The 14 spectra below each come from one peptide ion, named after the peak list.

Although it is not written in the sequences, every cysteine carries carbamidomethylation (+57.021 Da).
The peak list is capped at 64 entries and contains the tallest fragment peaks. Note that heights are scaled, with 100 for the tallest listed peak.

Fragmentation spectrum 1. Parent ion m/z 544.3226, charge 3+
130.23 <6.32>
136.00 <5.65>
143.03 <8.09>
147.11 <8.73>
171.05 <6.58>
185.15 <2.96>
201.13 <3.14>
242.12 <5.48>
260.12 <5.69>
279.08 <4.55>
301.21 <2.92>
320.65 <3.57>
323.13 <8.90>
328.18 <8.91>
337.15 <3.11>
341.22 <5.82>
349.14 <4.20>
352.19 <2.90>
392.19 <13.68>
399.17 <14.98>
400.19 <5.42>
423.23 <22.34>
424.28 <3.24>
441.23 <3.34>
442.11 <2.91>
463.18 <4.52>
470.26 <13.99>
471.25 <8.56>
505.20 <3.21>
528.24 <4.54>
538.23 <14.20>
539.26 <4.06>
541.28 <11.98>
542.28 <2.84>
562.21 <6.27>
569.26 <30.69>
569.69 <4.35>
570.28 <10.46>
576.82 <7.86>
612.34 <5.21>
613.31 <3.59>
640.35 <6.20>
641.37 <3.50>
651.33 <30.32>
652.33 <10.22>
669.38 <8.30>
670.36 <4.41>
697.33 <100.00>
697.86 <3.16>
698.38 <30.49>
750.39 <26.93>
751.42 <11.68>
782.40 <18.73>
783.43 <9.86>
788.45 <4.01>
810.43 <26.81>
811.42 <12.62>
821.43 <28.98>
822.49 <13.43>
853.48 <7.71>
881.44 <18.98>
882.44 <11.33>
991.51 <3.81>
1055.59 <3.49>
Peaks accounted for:
ion	m/z
immonium Y	136.00
y1	147.11
y2	260.12
b6²⁺	320.65
b7²⁺	349.14
b3	399.17
b3 13C	400.19
y3	423.23
y3 13C	424.28
b9²⁺	441.23
b4	470.26
y4	538.23
y4 13C	539.26
a5	541.28
b5	569.26
a6	612.34
b6	640.35
y5	651.33
y5 13C	652.33
b7	697.33
y6	750.39
y6 13C	751.42
b8	810.43
b8 13C	811.42
y7	821.43
y7 13C	822.49
b9	881.44
b9 13C	882.44
y9	991.51
Putative peptide: RIEAVAGLAVLDYLK
Probability: 99%
Also possible: none
Bonds covered: 12 of 14; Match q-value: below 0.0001; Protein's organism: Trichodesmium erythraeum

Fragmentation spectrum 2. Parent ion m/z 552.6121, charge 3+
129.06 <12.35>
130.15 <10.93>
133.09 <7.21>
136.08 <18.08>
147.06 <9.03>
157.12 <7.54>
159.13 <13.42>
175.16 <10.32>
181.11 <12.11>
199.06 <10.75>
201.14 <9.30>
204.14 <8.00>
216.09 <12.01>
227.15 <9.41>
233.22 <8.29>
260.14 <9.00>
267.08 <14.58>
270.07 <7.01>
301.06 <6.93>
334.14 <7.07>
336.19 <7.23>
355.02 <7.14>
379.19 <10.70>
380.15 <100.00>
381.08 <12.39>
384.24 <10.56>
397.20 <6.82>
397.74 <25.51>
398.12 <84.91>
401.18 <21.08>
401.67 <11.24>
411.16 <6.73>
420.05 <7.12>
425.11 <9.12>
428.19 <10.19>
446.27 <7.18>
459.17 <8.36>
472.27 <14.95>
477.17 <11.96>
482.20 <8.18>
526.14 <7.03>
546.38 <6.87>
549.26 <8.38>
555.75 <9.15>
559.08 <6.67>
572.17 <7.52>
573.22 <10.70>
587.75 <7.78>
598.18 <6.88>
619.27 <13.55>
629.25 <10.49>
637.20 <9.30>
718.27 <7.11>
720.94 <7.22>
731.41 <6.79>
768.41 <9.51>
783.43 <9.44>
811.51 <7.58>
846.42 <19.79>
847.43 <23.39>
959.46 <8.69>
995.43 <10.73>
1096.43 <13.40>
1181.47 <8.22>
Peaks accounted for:
ion	m/z
y1-H2O	129.06
y1	147.06
immonium W	159.13
b2-NH3	199.06
b2	216.09
y2	260.14
b3-NH3	270.07
y3-H2O	428.19
y3	446.27
y9²⁺	549.26
y10²⁺	629.25
y12²⁺	720.94
y6	731.41
y7	846.42
y8	959.46
y9	1096.43
Putative peptide: SQAICHIDGLDWLK
Probability: 99%
Also possible: none
Bonds covered: 9 of 13; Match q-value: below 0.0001; Protein's organism: Trichodesmium erythraeum

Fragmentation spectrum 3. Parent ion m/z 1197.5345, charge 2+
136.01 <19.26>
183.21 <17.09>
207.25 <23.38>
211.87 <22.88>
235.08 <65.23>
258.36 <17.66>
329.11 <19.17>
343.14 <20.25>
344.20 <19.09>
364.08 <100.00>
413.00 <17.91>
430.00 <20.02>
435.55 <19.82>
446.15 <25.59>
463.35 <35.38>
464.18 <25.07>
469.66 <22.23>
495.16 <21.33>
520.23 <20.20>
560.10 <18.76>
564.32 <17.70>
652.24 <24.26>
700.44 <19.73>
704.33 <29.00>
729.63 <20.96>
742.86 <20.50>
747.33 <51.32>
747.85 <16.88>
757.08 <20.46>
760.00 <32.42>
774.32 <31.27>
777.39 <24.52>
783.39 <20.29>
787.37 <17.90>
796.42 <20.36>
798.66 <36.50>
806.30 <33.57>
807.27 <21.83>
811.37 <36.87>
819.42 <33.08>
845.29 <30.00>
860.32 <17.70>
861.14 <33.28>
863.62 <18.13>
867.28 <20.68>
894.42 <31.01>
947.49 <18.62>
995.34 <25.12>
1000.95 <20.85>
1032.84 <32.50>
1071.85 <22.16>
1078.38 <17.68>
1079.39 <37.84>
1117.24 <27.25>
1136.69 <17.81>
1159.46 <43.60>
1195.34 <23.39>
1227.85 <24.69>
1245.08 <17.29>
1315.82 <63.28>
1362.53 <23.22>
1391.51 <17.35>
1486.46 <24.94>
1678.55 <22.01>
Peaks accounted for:
ion	m/z
immonium Y	136.01
b2	235.08
b3	364.08
b4-NH3	446.15
b4	463.35
y13²⁺	700.44
y7	774.32
y15-H2O²⁺	777.39
b7-NH3	806.30
b7-NH3 13C	807.27
b9	995.34
y10	1078.38
Putative peptide: AYEVMTQDGYGTGCSASDLLQK
Probability: 90%
Also possible: none
Bonds covered: 6 of 21; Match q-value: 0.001; Protein's organism: Trichodesmium erythraeum

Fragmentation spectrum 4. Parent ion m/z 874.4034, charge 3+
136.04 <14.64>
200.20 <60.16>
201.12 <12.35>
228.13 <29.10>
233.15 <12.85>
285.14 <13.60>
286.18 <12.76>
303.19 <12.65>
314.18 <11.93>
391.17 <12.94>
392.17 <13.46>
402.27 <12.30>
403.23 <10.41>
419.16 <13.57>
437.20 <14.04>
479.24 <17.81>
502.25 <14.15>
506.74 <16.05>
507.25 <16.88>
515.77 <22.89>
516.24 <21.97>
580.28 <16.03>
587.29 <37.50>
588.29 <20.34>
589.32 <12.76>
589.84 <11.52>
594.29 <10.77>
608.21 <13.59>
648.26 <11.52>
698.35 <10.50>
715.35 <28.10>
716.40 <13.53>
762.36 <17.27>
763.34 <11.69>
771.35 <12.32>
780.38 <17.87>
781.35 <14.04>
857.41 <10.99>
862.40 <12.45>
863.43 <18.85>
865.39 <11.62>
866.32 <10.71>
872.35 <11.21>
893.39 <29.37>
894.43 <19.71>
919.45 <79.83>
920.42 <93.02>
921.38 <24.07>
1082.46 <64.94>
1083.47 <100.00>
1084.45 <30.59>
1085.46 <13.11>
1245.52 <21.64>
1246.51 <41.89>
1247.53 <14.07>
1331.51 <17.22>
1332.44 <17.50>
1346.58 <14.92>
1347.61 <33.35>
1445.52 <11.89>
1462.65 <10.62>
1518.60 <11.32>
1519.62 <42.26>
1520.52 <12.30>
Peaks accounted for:
ion	m/z
immonium Y	136.04
y3	392.17
b4-H2O	419.16
b4	437.20
y4	479.24
b9²⁺	515.77
y5	608.21
b6-H2O	648.26
b7-H2O	762.36
y6	771.35
b7	780.38
y7	872.35
b8	893.39
b8 13C	894.43
y21²⁺	1246.51
y11	1331.51
y11 13C	1332.44
Putative peptide: EGIHTQNIHFITDQDTYESNMK
Probability: 99%
Also possible: none
Bonds covered: 11 of 21; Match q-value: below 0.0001; Protein's organism: Trichodesmium erythraeum

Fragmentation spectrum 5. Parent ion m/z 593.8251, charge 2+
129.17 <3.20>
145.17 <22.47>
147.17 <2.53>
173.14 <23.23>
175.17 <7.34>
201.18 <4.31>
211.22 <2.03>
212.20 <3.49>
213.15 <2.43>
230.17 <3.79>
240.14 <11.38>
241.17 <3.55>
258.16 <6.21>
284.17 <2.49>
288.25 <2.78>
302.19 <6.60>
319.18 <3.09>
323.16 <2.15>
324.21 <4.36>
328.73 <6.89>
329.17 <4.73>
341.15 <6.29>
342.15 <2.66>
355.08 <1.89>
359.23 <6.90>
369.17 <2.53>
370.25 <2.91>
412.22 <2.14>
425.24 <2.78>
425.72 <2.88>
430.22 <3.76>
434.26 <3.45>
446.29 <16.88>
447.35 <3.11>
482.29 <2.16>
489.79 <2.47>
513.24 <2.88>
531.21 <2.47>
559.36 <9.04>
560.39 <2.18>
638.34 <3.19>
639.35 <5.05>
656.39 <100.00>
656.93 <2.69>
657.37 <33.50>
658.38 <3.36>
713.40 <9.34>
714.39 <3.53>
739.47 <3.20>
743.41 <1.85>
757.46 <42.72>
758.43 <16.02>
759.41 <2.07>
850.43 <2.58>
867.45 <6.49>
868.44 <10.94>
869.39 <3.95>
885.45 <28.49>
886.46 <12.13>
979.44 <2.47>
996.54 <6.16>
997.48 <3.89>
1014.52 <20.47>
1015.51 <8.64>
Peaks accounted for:
ion	m/z
a2	145.17
b2	173.14
y1	175.17
b3-H2O	284.17
y2	288.25
b3	302.19
y6²⁺	328.73
y3-H2O	341.15
y3	359.23
b4-H2O	412.22
b4	430.22
y4	446.29
y4 13C	447.35
b5-H2O	513.24
b5	531.21
y5	559.36
y5 13C	560.39
y6-H2O	638.34
y6-NH3	639.35
y6	656.39
a7	713.40
y7-H2O	739.47
y7	757.46
y7 13C	758.43
y8-H2O	867.45
y8-NH3	868.44
y8-NH3 13C	869.39
y8	885.45
y8 13C	886.46
y9-H2O	996.54
y9	1014.52
y9 13C	1015.51
Putative peptide: TAEQTPLSALR
Probability: 99%
Also possible: none
Bonds covered: 9 of 10; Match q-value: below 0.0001; Protein's organism: Trichodesmium erythraeum

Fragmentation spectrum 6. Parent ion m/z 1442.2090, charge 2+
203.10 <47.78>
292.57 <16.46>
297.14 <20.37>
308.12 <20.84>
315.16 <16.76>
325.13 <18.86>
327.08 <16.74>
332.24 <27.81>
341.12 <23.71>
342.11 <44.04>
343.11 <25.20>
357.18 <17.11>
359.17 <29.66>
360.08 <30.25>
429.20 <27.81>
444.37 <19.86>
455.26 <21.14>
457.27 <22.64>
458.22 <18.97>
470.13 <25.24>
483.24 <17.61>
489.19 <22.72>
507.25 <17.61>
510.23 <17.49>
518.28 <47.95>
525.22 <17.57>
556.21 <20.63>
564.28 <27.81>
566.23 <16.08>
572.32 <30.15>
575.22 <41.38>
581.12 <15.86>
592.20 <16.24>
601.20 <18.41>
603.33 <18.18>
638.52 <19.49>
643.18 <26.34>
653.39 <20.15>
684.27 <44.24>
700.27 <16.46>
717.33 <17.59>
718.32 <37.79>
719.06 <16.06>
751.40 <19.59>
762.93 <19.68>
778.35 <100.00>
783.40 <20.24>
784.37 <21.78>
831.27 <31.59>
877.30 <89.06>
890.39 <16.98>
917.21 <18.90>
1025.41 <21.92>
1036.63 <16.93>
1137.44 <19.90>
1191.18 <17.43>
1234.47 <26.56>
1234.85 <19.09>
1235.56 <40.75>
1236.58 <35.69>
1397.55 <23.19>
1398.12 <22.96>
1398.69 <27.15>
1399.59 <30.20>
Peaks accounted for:
ion	m/z
a2	203.10
y3-NH3	315.16
y3 or a3	332.24
b3-H2O	342.11
b3	360.08
b4	489.19
y5	518.28
b5-H2O	572.32
b6-H2O	700.27
b6	718.32
y7	778.35
b7	831.27
y8	877.30
y10	1137.44
y11	1234.47
y12	1397.55
Putative peptide: MVEETQLTVNDLIYPLFVMEGEGQK
Probability: 90%
Also possible: none
Bonds covered: 10 of 24; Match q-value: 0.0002; Protein's organism: Trichodesmium erythraeum

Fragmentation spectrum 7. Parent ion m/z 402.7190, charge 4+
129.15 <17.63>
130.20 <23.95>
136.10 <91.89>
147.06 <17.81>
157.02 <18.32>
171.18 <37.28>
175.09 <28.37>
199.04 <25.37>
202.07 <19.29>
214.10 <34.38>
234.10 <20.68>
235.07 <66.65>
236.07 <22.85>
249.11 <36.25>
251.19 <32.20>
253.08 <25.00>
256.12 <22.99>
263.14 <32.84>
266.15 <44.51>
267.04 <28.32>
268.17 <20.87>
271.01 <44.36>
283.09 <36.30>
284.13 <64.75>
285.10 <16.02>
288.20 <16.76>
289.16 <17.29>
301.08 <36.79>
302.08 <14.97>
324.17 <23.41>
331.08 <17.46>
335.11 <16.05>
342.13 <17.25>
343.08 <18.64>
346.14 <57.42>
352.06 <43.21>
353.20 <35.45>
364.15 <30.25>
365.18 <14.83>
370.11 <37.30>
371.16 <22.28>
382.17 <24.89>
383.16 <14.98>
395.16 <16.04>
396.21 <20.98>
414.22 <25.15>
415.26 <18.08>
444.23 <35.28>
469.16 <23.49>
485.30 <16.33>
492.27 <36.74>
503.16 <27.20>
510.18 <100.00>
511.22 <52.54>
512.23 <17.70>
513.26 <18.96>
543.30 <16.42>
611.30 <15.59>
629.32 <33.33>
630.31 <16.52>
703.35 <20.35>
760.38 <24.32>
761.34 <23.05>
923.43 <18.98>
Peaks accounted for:
ion	m/z
y1-H2O	129.15
immonium Y	136.10
y1	147.06
b2	214.10
y2-H2O	266.15
b3-H2O	283.09
y2	284.13
b3	301.08
y5²⁺	324.17
b7²⁺	343.08
b4-H2O	370.11
y3-H2O	395.16
y3-NH3	396.21
b5-H2O	469.16
y4	510.18
y10²⁺	611.30
y6	760.38
y7	923.43
Putative peptide: VNSSVVVYIHPEHK
Probability: 99%
Also possible: none
Bonds covered: 9 of 13; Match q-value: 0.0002; Protein's organism: Trichodesmium erythraeum

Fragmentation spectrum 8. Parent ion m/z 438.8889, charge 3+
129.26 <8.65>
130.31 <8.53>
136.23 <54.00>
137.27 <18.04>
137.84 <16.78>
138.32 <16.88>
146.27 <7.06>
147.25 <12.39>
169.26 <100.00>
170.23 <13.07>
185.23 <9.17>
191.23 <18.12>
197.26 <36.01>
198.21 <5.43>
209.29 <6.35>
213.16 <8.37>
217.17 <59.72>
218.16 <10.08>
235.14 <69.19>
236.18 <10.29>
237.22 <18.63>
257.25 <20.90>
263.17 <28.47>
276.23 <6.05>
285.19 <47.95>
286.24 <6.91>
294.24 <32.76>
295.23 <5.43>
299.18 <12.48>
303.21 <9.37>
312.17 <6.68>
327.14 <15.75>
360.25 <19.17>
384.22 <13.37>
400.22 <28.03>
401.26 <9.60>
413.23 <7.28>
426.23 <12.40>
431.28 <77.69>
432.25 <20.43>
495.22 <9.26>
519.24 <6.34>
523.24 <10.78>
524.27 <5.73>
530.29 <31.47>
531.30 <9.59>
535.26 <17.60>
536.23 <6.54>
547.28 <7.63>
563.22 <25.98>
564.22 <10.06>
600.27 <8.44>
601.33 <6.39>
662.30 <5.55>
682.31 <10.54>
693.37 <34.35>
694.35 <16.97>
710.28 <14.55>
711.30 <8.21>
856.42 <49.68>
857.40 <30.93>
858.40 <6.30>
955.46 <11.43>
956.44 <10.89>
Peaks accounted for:
ion	m/z
immonium Y	136.23
y1	147.25
a2	235.14
b2	263.17
y2-H2O	276.23
y2	294.24
b3	360.25
y3-H2O	413.23
y3	431.28
y3 13C	432.25
y4	530.29
y4 13C	531.30
y5	693.37
y5 13C	694.35
y6	856.42
y6 13C	857.40
y7	955.46
Putative peptide: FDPVYYVHFK
Probability: 99%
Also possible: none
Bonds covered: 8 of 9; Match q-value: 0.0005; Protein's organism: Trichodesmium erythraeum

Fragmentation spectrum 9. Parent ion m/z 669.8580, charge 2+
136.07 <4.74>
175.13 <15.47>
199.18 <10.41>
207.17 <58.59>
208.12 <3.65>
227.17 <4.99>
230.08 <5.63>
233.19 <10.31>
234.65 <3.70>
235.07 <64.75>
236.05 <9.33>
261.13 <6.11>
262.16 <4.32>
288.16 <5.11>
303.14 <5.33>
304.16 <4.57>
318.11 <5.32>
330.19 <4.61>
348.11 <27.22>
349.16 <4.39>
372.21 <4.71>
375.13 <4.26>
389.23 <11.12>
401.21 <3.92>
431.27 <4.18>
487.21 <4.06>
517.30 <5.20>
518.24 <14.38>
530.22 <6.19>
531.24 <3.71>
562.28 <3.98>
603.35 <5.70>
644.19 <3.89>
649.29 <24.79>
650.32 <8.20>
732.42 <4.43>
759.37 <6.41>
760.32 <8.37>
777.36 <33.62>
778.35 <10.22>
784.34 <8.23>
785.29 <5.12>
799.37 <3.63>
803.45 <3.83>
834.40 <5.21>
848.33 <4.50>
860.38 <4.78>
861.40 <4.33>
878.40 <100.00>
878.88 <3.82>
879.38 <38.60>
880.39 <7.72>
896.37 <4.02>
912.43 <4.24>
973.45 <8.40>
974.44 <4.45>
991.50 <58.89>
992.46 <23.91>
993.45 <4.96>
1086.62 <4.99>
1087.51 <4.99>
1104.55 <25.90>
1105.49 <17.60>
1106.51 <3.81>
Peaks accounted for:
ion	m/z
y1	175.13
a2	207.17
b2	235.07
y2	288.16
b3-H2O	330.19
b3	348.11
y3-NH3	372.21
y3	389.23
y4	518.24
b5	562.28
y5	649.29
y5 13C	650.32
y6-H2O	759.37
y6-NH3	760.32
y6	777.36
y6 13C	778.35
b7-H2O	803.45
y7-H2O	860.38
y7	878.40
y8-H2O	973.45
y8	991.50
y8 13C	992.46
y9-H2O	1086.62
y9-NH3	1087.51
y9	1104.55
y9 13C	1105.49
Putative peptide: SFLLTQMETLR
Probability: 99%
Also possible: none
Bonds covered: 9 of 10; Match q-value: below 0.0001; Protein's organism: Trichodesmium erythraeum

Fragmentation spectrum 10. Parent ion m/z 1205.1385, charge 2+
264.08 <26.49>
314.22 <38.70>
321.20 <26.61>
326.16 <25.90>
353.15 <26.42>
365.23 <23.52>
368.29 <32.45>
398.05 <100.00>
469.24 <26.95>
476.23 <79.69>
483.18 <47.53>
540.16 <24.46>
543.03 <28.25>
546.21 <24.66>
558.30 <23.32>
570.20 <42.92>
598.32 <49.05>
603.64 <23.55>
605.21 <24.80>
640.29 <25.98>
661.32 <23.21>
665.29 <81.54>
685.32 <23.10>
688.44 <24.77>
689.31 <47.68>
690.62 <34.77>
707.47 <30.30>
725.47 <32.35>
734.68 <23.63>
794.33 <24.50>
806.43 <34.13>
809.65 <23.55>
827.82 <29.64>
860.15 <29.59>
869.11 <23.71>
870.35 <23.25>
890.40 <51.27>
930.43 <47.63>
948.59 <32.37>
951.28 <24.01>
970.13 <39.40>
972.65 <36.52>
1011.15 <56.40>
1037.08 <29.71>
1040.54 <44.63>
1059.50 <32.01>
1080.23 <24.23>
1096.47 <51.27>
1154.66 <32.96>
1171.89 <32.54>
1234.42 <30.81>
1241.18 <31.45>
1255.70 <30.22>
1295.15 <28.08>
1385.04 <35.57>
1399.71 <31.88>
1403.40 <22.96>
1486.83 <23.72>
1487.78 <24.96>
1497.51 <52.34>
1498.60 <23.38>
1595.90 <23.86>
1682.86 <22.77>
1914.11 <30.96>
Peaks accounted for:
ion	m/z
b3	398.05
b4	469.24
y4	476.23
y6	688.44
y8	930.43
y10	1171.89
Putative peptide: AYYAIENVENAIQEIVLTSLR
Probability: 90%
Also possible: none
Bonds covered: 6 of 20; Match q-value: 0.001; Protein's organism: Trichodesmium erythraeum

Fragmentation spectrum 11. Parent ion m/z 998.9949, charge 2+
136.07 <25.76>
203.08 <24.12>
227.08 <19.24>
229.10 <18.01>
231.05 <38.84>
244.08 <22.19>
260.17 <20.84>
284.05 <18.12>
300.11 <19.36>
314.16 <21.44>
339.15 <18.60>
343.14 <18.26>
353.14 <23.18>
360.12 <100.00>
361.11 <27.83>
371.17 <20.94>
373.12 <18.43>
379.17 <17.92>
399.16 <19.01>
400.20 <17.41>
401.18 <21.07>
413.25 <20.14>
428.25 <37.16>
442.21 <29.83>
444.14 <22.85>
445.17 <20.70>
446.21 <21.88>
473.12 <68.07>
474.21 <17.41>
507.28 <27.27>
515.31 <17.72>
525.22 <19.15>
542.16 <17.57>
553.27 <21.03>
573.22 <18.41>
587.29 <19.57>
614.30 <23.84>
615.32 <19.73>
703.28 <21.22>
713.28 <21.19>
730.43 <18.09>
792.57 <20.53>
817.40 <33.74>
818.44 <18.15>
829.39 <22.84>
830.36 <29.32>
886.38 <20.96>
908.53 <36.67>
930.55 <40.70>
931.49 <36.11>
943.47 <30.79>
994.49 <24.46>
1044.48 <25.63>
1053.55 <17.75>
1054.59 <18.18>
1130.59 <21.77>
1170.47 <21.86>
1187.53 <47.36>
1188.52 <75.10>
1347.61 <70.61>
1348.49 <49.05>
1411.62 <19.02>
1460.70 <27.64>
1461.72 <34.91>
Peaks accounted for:
ion	m/z
a2	203.08
b2	231.05
b3-NH3	343.14
b3	360.12
y3	379.17
b4	473.12
b4 13C	474.21
y4	507.28
y8	994.49
y12	1411.62
Putative peptide: TEEIICGSIINFLQGM(ox)R
Probability: 90%
Also possible: none
Bonds covered: 7 of 16; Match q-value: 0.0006; Protein's organism: Trichodesmium erythraeum

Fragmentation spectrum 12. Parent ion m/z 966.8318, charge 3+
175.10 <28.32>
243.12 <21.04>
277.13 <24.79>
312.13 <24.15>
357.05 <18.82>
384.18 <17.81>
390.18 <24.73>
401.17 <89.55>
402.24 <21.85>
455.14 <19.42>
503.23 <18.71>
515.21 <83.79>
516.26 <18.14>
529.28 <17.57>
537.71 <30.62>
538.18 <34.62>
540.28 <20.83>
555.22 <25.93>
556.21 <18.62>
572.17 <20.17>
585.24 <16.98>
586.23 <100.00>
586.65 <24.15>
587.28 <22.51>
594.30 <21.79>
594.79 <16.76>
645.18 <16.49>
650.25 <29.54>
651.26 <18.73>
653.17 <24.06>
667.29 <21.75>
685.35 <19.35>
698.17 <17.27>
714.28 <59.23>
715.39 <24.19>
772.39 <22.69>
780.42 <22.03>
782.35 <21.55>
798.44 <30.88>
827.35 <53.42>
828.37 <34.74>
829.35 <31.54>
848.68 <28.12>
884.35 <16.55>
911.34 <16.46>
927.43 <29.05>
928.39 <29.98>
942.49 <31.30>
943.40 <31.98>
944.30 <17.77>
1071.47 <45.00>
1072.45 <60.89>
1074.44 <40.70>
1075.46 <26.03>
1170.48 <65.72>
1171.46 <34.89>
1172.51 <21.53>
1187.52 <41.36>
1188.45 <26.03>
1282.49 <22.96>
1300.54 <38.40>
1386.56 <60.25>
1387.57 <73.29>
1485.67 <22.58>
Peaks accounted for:
ion	m/z
y1	175.10
b2	243.12
y3-NH3	384.18
y3	401.17
y3 13C	402.24
y4	515.21
y4 13C	516.26
b9²⁺	537.71
b5-NH3	555.22
b5	572.17
y5	586.23
b10²⁺	594.30
y11²⁺	650.25
b6-H2O	667.29
b6	685.35
y6	714.28
y6 13C	715.39
b7-H2O	780.42
b7	798.44
y7	827.35
y7 13C	828.37
b8	927.43
y8	942.49
y9	1071.47
b9	1074.44
b9 13C	1075.46
y10	1170.48
y10 13C	1171.46
b10	1187.52
b10 13C	1188.45
y11-NH3	1282.49
b11	1300.54
y12	1386.56
y13	1485.67
Putative peptide: QNLDTLLEM(ox)ILLVSEVEDLQANPER
Probability: 99%
Also possible: none
Bonds covered: 20 of 24; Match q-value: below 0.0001; Protein's organism: Trichodesmium erythraeum

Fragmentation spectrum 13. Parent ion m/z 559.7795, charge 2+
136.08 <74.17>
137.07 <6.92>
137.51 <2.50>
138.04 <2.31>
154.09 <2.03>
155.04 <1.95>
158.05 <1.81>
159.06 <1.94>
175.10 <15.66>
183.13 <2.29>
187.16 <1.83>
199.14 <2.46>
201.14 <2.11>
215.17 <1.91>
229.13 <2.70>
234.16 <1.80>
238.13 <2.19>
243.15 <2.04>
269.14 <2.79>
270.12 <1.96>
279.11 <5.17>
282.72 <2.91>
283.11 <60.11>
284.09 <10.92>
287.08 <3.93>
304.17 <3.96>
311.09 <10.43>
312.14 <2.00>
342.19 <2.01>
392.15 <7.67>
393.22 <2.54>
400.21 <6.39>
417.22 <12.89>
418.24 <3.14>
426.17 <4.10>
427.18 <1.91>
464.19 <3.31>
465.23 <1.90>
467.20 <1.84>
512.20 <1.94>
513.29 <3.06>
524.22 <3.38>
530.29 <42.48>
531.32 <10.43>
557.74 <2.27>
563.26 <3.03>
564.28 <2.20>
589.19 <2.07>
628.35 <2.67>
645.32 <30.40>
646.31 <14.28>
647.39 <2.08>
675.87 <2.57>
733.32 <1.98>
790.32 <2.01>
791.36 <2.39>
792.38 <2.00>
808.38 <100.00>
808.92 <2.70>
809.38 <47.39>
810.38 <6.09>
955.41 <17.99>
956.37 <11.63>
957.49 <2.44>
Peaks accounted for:
ion	m/z
y1	175.10
a2	283.11
y2-NH3	287.08
y2	304.17
b2	311.09
y3-NH3	400.21
y3	417.22
y3 13C	418.24
y4-NH3	513.29
y4	530.29
y4 13C	531.32
b4	589.19
y5-NH3	628.35
y5	645.32
y5 13C	646.31
y6-H2O	790.32
y6-NH3	791.36
y6	808.38
y7	955.41
y7 13C	956.37
Putative peptide: YFYDIIER
Probability: 99%
Also possible: none
Bonds covered: 7 of 7; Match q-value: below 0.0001; Protein's organism: Trichodesmium erythraeum

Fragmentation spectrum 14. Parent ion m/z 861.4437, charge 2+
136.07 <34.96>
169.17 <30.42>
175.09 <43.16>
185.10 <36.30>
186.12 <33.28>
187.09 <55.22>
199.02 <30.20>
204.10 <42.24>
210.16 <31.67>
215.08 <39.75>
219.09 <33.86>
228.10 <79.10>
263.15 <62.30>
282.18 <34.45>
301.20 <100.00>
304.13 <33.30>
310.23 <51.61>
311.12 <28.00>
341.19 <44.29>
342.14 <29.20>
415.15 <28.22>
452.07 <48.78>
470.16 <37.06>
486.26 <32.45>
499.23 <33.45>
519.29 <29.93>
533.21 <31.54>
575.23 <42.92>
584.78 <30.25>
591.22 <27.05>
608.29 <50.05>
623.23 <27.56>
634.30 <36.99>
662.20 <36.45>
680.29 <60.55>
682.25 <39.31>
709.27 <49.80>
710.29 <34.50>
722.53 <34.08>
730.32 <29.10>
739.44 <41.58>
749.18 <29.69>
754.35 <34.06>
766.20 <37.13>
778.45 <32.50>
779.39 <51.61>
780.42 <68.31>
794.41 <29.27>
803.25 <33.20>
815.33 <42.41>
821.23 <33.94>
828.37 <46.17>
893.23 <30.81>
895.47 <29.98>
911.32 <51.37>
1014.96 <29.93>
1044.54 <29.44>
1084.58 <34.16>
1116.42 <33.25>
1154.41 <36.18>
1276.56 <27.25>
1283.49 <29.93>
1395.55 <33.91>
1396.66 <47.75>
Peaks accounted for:
ion	m/z
immonium Y	136.07
y1	175.09
b2	228.10
y2	304.13
y3-H2O	415.15
b6-H2O	680.29
y5	709.27
y6	780.42
b7-NH3	794.41
y7	911.32
y11	1395.55
Putative peptide: QVVIEELMAYLEER
Probability: 99%
Also possible: none
Bonds covered: 7 of 13; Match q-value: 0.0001; Protein's organism: Trichodesmium erythraeum

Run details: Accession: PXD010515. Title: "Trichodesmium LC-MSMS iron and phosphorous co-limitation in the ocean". Taxonomy: Trichodesmium erythraeum IMS101. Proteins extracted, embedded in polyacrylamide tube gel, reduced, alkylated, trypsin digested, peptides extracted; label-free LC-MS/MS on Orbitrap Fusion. Sample conditions: strain: IMS101. The protease used was trypsin. Which instrument? Orbitrap Fusion. Fragment m/z values are accurate only to about 0.5.